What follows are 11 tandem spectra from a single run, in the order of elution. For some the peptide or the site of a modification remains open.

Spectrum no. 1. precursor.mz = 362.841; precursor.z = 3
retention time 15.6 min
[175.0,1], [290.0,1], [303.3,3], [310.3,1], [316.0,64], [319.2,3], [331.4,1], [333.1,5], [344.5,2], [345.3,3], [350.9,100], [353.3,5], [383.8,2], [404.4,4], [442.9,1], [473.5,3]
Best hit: TTSPSPEPDR (0.65)
Fragment ions:
[175.0,1] <unknown>, [290.0,1] <unknown>, [303.3,3] <unknown>, [310.3,1] <unknown>, [316.0,64] <unknown>, [319.2,3] <unknown>, [331.4,1] <unknown>, [333.1,5] <unknown>, [344.5,2] <unknown>, [345.3,3] <unknown>, [350.9,100] <y6 2+ or b7 2+>, [353.3,5] <unknown>, [383.8,2] <unknown>, [404.4,4] <unknown>, [442.9,1] <unknown>, [473.5,3] <unknown>

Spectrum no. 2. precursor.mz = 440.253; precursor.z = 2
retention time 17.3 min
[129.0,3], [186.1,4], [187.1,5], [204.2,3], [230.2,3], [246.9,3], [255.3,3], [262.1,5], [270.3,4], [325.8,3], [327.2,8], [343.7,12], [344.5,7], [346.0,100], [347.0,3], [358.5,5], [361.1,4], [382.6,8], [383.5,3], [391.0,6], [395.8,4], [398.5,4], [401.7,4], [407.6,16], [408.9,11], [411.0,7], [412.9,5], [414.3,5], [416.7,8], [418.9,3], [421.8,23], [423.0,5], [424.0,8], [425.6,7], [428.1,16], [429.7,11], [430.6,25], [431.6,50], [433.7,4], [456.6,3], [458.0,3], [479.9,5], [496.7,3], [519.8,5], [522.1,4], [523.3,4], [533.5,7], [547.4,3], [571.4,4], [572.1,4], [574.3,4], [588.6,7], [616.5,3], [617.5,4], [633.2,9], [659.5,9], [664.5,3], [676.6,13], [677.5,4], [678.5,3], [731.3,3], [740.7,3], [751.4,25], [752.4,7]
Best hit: no confident match

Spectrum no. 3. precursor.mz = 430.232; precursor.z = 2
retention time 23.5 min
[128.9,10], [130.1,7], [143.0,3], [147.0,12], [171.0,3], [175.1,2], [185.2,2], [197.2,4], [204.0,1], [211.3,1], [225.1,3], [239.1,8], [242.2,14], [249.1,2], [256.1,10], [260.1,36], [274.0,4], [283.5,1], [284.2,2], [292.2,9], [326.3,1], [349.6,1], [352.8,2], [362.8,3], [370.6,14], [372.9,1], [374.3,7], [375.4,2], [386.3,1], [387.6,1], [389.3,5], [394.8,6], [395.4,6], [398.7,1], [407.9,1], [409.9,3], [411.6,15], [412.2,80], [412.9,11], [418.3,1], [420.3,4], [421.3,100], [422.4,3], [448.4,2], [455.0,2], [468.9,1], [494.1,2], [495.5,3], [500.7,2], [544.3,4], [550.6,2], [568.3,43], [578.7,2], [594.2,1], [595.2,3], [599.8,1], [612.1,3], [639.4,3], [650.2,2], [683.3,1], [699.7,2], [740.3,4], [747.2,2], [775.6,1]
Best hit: none found

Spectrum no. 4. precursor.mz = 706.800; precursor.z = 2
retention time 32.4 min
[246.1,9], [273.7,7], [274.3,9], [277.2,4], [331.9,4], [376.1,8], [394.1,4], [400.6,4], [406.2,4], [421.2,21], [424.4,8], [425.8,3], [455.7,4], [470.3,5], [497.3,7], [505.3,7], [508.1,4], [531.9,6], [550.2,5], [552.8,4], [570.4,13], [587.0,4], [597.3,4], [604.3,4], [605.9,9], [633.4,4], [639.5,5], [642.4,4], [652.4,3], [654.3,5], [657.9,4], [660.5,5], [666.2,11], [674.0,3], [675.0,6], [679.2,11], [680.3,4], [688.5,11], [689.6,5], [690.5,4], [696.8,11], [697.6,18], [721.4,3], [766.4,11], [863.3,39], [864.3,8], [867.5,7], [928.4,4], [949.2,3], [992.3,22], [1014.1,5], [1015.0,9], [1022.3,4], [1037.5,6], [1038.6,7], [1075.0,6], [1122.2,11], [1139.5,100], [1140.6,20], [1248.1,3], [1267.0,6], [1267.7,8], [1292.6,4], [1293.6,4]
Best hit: C[+71.0371]VFEM[+15.9949]PNENDK (0.90)
From protein: Vesicle-associated membrane protein-associated protein A (VAPA, Q9P0L0)
Fragment ions:
[246.1,9] <a2>, [273.7,7] <unknown>, [274.3,9] <b2>, [277.2,4] <unknown>, [331.9,4] <unknown>, [376.1,8] <y3>, [394.1,4] <unknown>, [400.6,4] <unknown>, [406.2,4] <unknown>, [421.2,21] <b3>, [424.4,8] <unknown>, [425.8,3] <unknown>, [455.7,4] <unknown>, [470.3,5] <unknown>, [497.3,7] <unknown>, [505.3,7] <y4>, [508.1,4] <unknown>, [531.9,6] <unknown>, [550.2,5] <b4>, [552.8,4] <unknown>, [570.4,13] <y9 2+>, [587.0,4] <unknown>, [597.3,4] <unknown>, [604.3,4] <unknown>, [605.9,9] <unknown>, [633.4,4] <unknown>, [639.5,5] <unknown>, [642.4,4] <unknown>, [652.4,3] <unknown>, [654.3,5] <unknown>, [657.9,4] <unknown>, [660.5,5] <unknown>, [666.2,11] <unknown>, [674.0,3] <unknown>, [675.0,6] <unknown>, [679.2,11] <b5-H2O>, [680.3,4] <b5-H2O isotope>, [688.5,11] <unknown>, [689.6,5] <unknown>, [690.5,4] <unknown>, [696.8,11] <unknown>, [697.6,18] <prec-H2O 2+>, [721.4,3] <unknown>, [766.4,11] <a6>, [863.3,39] <y7>, [864.3,8] <y7 isotope>, [867.5,7] <unknown>, [928.4,4] <unknown>, [949.2,3] <unknown>, [992.3,22] <y8>, [1014.1,5] <unknown>, [1015.0,9] <unknown>, [1022.3,4] <unknown>, [1037.5,6] <b8>, [1038.6,7] <unknown>, [1075.0,6] <unknown>, [1122.2,11] <unknown>, [1139.5,100] <y9>, [1140.6,20] <y9 isotope>, [1248.1,3] <unknown>, [1267.0,6] <unknown>, [1267.7,8] <unknown>, [1292.6,4] <unknown>, [1293.6,4] <unknown>

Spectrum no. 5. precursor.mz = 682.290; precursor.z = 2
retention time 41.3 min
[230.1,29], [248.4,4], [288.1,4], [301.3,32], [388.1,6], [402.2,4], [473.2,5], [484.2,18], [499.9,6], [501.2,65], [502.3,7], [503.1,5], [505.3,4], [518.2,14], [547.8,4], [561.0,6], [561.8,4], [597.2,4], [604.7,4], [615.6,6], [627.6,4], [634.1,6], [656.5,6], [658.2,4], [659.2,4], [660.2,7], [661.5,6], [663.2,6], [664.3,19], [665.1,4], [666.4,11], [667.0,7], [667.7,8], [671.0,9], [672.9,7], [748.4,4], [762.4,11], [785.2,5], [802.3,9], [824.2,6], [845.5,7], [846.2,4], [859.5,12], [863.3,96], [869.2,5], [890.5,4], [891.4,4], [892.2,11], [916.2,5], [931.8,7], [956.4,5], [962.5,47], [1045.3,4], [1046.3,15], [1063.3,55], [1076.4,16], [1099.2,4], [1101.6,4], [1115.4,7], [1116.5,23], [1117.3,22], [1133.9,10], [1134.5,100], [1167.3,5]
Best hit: DNATC[+71.0371]DGPC[+71.0371]GLR (0.90)
From protein: Acrosin (ACR, P10323)
Fragment ions:
[230.1,29] <b2>, [248.4,4] <unknown>, [288.1,4] <y2>, [301.3,32] <b3>, [388.1,6] <unknown>, [402.2,4] <b4>, [473.2,5] <unknown>, [484.2,18] <unknown>, [499.9,6] <unknown>, [501.2,65] <y4-H2O>, [502.3,7] <unknown>, [503.1,5] <unknown>, [505.3,4] <unknown>, [518.2,14] <unknown>, [547.8,4] <unknown>, [561.0,6] <unknown>, [561.8,4] <unknown>, [597.2,4] <unknown>, [604.7,4] <unknown>, [615.6,6] <unknown>, [627.6,4] <unknown>, [634.1,6] <unknown>, [656.5,6] <unknown>, [658.2,4] <unknown>, [659.2,4] <unknown>, [660.2,7] <unknown>, [661.5,6] <unknown>, [663.2,6] <unknown>, [664.3,19] <unknown>, [665.1,4] <unknown>, [666.4,11] <unknown>, [667.0,7] <unknown>, [667.7,8] <unknown>, [671.0,9] <unknown>, [672.9,7] <unknown>, [748.4,4] <b7>, [762.4,11] <unknown>, [785.2,5] <unknown>, [802.3,9] <unknown>, [824.2,6] <unknown>, [845.5,7] <b8>, [846.2,4] <unknown>, [859.5,12] <unknown>, [863.3,96] <unknown>, [869.2,5] <unknown>, [890.5,4] <unknown>, [891.4,4] <unknown>, [892.2,11] <unknown>, [916.2,5] <unknown>, [931.8,7] <unknown>, [956.4,5] <unknown>, [962.5,47] <y8>, [1045.3,4] <unknown>, [1046.3,15] <unknown>, [1063.3,55] <y9>, [1076.4,16] <b10>, [1099.2,4] <unknown>, [1101.6,4] <unknown>, [1115.4,7] <unknown>, [1116.5,23] <y10-H2O>, [1117.3,22] <unknown>, [1133.9,10] <unknown>, [1134.5,100] <y10>, [1167.3,5] <unknown>

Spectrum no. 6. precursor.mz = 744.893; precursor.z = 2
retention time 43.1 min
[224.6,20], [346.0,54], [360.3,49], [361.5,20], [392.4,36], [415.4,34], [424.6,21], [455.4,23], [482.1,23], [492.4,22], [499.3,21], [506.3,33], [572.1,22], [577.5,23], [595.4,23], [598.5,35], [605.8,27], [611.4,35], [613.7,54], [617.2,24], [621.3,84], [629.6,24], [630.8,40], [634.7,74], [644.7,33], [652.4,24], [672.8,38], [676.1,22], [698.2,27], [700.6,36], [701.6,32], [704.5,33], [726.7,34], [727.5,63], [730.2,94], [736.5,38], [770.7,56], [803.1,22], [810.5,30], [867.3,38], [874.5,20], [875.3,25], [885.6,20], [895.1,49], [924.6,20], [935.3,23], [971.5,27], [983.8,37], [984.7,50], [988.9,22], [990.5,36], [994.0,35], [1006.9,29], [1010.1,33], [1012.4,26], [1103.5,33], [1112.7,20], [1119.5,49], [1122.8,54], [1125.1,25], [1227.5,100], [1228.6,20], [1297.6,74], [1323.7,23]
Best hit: KLQIQC[+71.0371]VVEDDK (0.90)
Fragment ions:
[224.6,20] <unknown>, [346.0,54] <unknown>, [360.3,49] <unknown>, [361.5,20] <unknown>, [392.4,36] <unknown>, [415.4,34] <unknown>, [424.6,21] <unknown>, [455.4,23] <a4>, [482.1,23] <unknown>, [492.4,22] <b8 2+>, [499.3,21] <unknown>, [506.3,33] <y4>, [572.1,22] <unknown>, [577.5,23] <unknown>, [595.4,23] <unknown>, [598.5,35] <unknown>, [605.8,27] <unknown>, [611.4,35] <b5>, [613.7,54] <unknown>, [617.2,24] <unknown>, [621.3,84] <unknown>, [629.6,24] <unknown>, [630.8,40] <unknown>, [634.7,74] <unknown>, [644.7,33] <unknown>, [652.4,24] <unknown>, [672.8,38] <unknown>, [676.1,22] <unknown>, [698.2,27] <unknown>, [700.6,36] <unknown>, [701.6,32] <unknown>, [704.5,33] <y6>, [726.7,34] <unknown>, [727.5,63] <unknown>, [730.2,94] <unknown>, [736.5,38] <unknown>, [770.7,56] <unknown>, [803.1,22] <unknown>, [810.5,30] <unknown>, [867.3,38] <unknown>, [874.5,20] <unknown>, [875.3,25] <unknown>, [885.6,20] <unknown>, [895.1,49] <unknown>, [924.6,20] <unknown>, [935.3,23] <unknown>, [971.5,27] <unknown>, [983.8,37] <unknown>, [984.7,50] <unknown>, [988.9,22] <unknown>, [990.5,36] <unknown>, [994.0,35] <unknown>, [1006.9,29] <unknown>, [1010.1,33] <unknown>, [1012.4,26] <unknown>, [1103.5,33] <unknown>, [1112.7,20] <b9>, [1119.5,49] <y9>, [1122.8,54] <unknown>, [1125.1,25] <unknown>, [1227.5,100] <b10>, [1228.6,20] <b10 isotope>, [1297.6,74] <unknown>, [1323.7,23] <unknown>

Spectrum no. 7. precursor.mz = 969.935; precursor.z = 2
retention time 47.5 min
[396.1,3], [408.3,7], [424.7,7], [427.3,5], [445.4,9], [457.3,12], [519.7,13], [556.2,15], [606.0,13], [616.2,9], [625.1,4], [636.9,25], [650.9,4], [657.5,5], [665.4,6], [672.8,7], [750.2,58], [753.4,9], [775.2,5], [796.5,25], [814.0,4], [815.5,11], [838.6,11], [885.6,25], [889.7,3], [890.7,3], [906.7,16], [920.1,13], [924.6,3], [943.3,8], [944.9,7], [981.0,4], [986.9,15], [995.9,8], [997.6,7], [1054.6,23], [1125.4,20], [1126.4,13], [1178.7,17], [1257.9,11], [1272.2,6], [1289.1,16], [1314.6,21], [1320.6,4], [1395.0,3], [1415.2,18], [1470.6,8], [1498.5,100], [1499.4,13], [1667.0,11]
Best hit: GIAAQPLYAGYC[+71.0371]NHENM[+15.9949] (0.90)
From protein: Beta-hexosaminidase subunit beta (HEXB, P07686)
Fragment ions:
[396.1,3] <unknown>, [408.3,7] <unknown>, [424.7,7] <unknown>, [427.3,5] <unknown>, [445.4,9] <unknown>, [457.3,12] <unknown>, [519.7,13] <unknown>, [556.2,15] <unknown>, [606.0,13] <unknown>, [616.2,9] <unknown>, [625.1,4] <unknown>, [636.9,25] <unknown>, [650.9,4] <unknown>, [657.5,5] <unknown>, [665.4,6] <unknown>, [672.8,7] <unknown>, [750.2,58] <y12 2+>, [753.4,9] <unknown>, [775.2,5] <unknown>, [796.5,25] <b8-H2O>, [814.0,4] <y13 2+>, [815.5,11] <unknown>, [838.6,11] <unknown>, [885.6,25] <b9>, [889.7,3] <unknown>, [890.7,3] <unknown>, [906.7,16] <unknown>, [920.1,13] <unknown>, [924.6,3] <b10-H2O>, [943.3,8] <unknown>, [944.9,7] <unknown>, [981.0,4] <unknown>, [986.9,15] <unknown>, [995.9,8] <unknown>, [997.6,7] <unknown>, [1054.6,23] <y8>, [1125.4,20] <y9>, [1126.4,13] <y9 isotope>, [1178.7,17] <unknown>, [1257.9,11] <unknown>, [1272.2,6] <unknown>, [1289.1,16] <unknown>, [1314.6,21] <unknown>, [1320.6,4] <unknown>, [1395.0,3] <unknown>, [1415.2,18] <unknown>, [1470.6,8] <unknown>, [1498.5,100] <y12>, [1499.4,13] <y12 isotope>, [1667.0,11] <unknown>

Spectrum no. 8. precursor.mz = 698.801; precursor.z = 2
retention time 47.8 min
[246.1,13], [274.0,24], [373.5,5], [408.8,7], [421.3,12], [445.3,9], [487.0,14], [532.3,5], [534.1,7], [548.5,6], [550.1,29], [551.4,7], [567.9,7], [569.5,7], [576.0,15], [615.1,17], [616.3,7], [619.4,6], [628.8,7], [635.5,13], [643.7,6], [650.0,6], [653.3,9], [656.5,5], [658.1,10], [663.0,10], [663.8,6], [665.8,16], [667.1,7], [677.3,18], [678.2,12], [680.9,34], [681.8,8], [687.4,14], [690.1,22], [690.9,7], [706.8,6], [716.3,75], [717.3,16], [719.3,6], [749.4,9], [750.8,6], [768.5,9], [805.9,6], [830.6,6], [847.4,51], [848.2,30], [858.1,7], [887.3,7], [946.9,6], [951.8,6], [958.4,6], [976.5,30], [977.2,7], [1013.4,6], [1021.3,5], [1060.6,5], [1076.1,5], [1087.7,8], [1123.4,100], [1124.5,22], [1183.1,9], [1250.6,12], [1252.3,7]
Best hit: C[+71.0371]VFEMPNENDK (0.90)
From protein: Vesicle-associated membrane protein-associated protein A (VAPA, Q9P0L0)
Fragment ions:
[246.1,13] <a2>, [274.0,24] <b2>, [373.5,5] <unknown>, [408.8,7] <unknown>, [421.3,12] <b3>, [445.3,9] <unknown>, [487.0,14] <unknown>, [532.3,5] <b4-H2O>, [534.1,7] <unknown>, [548.5,6] <unknown>, [550.1,29] <b4>, [551.4,7] <unknown>, [567.9,7] <unknown>, [569.5,7] <unknown>, [576.0,15] <unknown>, [615.1,17] <unknown>, [616.3,7] <unknown>, [619.4,6] <y5>, [628.8,7] <unknown>, [635.5,13] <unknown>, [643.7,6] <unknown>, [650.0,6] <unknown>, [653.3,9] <a5>, [656.5,5] <unknown>, [658.1,10] <unknown>, [663.0,10] <unknown>, [663.8,6] <unknown>, [665.8,16] <unknown>, [667.1,7] <unknown>, [677.3,18] <unknown>, [678.2,12] <unknown>, [680.9,34] <unknown>, [681.8,8] <unknown>, [687.4,14] <unknown>, [690.1,22] <prec-H2O 2+>, [690.9,7] <unknown>, [706.8,6] <unknown>, [716.3,75] <y6>, [717.3,16] <y6 isotope>, [719.3,6] <unknown>, [749.4,9] <unknown>, [750.8,6] <unknown>, [768.5,9] <unknown>, [805.9,6] <unknown>, [830.6,6] <unknown>, [847.4,51] <y7>, [848.2,30] <y7 isotope>, [858.1,7] <unknown>, [887.3,7] <unknown>, [946.9,6] <unknown>, [951.8,6] <unknown>, [958.4,6] <y8-H2O>, [976.5,30] <y8>, [977.2,7] <unknown>, [1013.4,6] <unknown>, [1021.3,5] <b8>, [1060.6,5] <unknown>, [1076.1,5] <unknown>, [1087.7,8] <unknown>, [1123.4,100] <y9>, [1124.5,22] <y9 isotope>, [1183.1,9] <unknown>, [1250.6,12] <b10>, [1252.3,7] <unknown>

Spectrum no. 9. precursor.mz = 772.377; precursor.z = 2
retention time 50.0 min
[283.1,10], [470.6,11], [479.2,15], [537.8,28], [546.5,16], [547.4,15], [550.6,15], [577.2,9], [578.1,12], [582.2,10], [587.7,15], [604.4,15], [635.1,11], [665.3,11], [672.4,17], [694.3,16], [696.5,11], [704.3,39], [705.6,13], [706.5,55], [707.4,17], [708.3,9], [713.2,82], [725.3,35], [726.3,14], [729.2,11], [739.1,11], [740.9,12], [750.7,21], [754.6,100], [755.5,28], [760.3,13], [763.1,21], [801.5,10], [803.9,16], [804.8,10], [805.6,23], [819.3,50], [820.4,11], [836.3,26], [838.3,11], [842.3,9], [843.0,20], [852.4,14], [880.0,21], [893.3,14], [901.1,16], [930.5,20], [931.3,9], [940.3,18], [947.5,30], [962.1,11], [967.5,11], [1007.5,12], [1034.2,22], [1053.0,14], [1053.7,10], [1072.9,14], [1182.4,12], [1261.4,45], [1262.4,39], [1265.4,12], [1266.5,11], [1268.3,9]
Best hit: LM(+15.99)TTNEIQSNIYT (0.99)
Mods: oxidation on M2; Formula: C65H106N16O25S; Cleavages seen: 7 of 12; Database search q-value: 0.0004; From protein: Proteasome assembly chaperone 1 (PSMG1, O95456)
Fragment ions:
[283.1,10] <y2>, [470.6,11] <unknown>, [479.2,15] <unknown>, [537.8,28] <unknown>, [546.5,16] <unknown>, [547.4,15] <unknown>, [550.6,15] <unknown>, [577.2,9] <b5>, [578.1,12] <unknown>, [582.2,10] <unknown>, [587.7,15] <unknown>, [604.4,15] <unknown>, [635.1,11] <unknown>, [665.3,11] <unknown>, [672.4,17] <unknown>, [694.3,16] <unknown>, [696.5,11] <unknown>, [704.3,39] <unknown>, [705.6,13] <unknown>, [706.5,55] <unknown>, [707.4,17] <unknown>, [708.3,9] <unknown>, [713.2,82] <unknown>, [725.3,35] <y6>, [726.3,14] <y6 isotope>, [729.2,11] <unknown>, [739.1,11] <unknown>, [740.9,12] <unknown>, [750.7,21] <unknown>, [754.6,100] <unknown>, [755.5,28] <unknown>, [760.3,13] <unknown>, [763.1,21] <unknown>, [801.5,10] <unknown>, [803.9,16] <unknown>, [804.8,10] <unknown>, [805.6,23] <unknown>, [819.3,50] <b7>, [820.4,11] <b7 isotope>, [836.3,26] <unknown>, [838.3,11] <y7>, [842.3,9] <unknown>, [843.0,20] <unknown>, [852.4,14] <unknown>, [880.0,21] <unknown>, [893.3,14] <unknown>, [901.1,16] <unknown>, [930.5,20] <unknown>, [931.3,9] <unknown>, [940.3,18] <unknown>, [947.5,30] <b8>, [962.1,11] <unknown>, [967.5,11] <y8>, [1007.5,12] <unknown>, [1034.2,22] <b9>, [1053.0,14] <unknown>, [1053.7,10] <unknown>, [1072.9,14] <unknown>, [1182.4,12] <y10>, [1261.4,45] <b11>, [1262.4,39] <b11 isotope>, [1265.4,12] <unknown>, [1266.5,11] <unknown>, [1268.3,9] <unknown>

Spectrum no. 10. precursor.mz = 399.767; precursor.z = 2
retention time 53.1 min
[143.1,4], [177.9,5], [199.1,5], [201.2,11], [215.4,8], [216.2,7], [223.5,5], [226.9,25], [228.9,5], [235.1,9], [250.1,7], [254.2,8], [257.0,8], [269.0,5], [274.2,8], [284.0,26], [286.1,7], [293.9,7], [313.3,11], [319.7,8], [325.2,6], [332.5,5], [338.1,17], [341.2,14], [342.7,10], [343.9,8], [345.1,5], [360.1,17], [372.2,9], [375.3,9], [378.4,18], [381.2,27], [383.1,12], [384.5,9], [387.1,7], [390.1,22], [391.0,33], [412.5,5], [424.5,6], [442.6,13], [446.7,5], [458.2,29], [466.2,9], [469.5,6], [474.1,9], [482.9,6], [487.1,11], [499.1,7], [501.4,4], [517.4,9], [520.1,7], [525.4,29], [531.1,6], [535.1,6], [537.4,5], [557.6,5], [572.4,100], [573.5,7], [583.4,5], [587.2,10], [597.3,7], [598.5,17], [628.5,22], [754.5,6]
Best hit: no confident match

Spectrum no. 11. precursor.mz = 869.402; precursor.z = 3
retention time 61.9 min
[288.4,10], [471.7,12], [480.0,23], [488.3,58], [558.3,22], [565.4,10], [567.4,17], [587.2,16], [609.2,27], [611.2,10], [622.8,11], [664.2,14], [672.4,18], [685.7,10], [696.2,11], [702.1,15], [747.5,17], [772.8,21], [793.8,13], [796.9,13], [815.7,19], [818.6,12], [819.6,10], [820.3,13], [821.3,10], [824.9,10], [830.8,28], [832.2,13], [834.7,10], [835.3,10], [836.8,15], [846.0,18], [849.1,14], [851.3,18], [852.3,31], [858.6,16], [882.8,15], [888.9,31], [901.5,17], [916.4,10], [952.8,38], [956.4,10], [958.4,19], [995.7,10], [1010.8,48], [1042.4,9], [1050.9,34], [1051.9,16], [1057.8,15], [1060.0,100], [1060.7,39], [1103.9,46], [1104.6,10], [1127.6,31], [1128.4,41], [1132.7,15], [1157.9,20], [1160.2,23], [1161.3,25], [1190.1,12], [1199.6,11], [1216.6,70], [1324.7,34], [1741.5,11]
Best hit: EYLQTHWEEEEC[+71.0371]QQDVSLLR (0.90)
From protein: Enolase-phosphatase E1 (ENOPH1, Q9UHY7)
Fragment ions:
[288.4,10] <y2>, [471.7,12] <unknown>, [480.0,23] <b7 2+ or y8 2+>, [488.3,58] <y4>, [558.3,22] <unknown>, [565.4,10] <unknown>, [567.4,17] <unknown>, [587.2,16] <y5>, [609.2,27] <b9 2+>, [611.2,10] <unknown>, [622.8,11] <unknown>, [664.2,14] <unknown>, [672.4,18] <unknown>, [685.7,10] <unknown>, [696.2,11] <y11 2+>, [702.1,15] <unknown>, [747.5,17] <unknown>, [772.8,21] <unknown>, [793.8,13] <unknown>, [796.9,13] <unknown>, [815.7,19] <unknown>, [818.6,12] <unknown>, [819.6,10] <unknown>, [820.3,13] <unknown>, [821.3,10] <unknown>, [824.9,10] <b12 2+ or y13 2+>, [830.8,28] <unknown>, [832.2,13] <unknown>, [834.7,10] <unknown>, [835.3,10] <unknown>, [836.8,15] <unknown>, [846.0,18] <unknown>, [849.1,14] <unknown>, [851.3,18] <unknown>, [852.3,31] <unknown>, [858.6,16] <unknown>, [882.8,15] <unknown>, [888.9,31] <b13 2+>, [901.5,17] <unknown>, [916.4,10] <unknown>, [952.8,38] <b14 2+>, [956.4,10] <unknown>, [958.4,19] <b7 or y8>, [995.7,10] <unknown>, [1010.8,48] <b15 2+>, [1042.4,9] <unknown>, [1050.9,34] <b16-H2O 2+>, [1051.9,16] <unknown>, [1057.8,15] <unknown>, [1060.0,100] <b16 2+>, [1060.7,39] <unknown>, [1103.9,46] <b17 2+>, [1104.6,10] <unknown>, [1127.6,31] <unknown>, [1128.4,41] <unknown>, [1132.7,15] <y9>, [1157.9,20] <y18 2+>, [1160.2,23] <b18 2+>, [1161.3,25] <unknown>, [1190.1,12] <unknown>, [1199.6,11] <unknown>, [1216.6,70] <b9 or b19 2+>, [1324.7,34] <unknown>, [1741.5,11] <unknown>

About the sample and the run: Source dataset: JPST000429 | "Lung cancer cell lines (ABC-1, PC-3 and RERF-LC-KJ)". Sample species: Homo sapiens. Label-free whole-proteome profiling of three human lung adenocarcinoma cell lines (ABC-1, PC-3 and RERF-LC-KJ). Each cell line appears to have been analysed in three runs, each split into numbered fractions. Sample conditions: strain: RERF-LC-KJ; material: cells; health: lung adenocarcinoma. Protease for the digest: trypsin. Instrument = LTQ Orbitrap; fragmentation = CID. Fragment masses are of low resolution, good to about 0.5 m/z.